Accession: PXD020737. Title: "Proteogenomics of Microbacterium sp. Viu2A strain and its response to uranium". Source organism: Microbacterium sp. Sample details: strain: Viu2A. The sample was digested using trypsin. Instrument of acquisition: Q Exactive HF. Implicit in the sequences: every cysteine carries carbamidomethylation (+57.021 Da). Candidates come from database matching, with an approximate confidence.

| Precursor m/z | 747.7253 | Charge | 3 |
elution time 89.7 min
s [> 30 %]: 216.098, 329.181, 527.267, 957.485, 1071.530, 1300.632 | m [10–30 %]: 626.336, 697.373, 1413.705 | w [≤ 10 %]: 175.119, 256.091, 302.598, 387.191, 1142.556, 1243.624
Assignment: TNLLGSEILGTANPYAVGGTHR (confidence 0.99)
Modified residues: none
Formula: C97H157N29O32
Theoretical neutral mass: 2240.1549 Da
Intensity explained: 94%
Cleavages seen: 12 of 21
Peak assignments: 175.119 = y1; 216.098 = b2; 329.181 = b3; 527.267 = y5; 626.336 = y6; 697.373 = y7; 957.485 = y9; 1071.530 = y10; 1142.556 = y11; 1243.624 = y12; 1300.632 = y13; 1413.705 = y14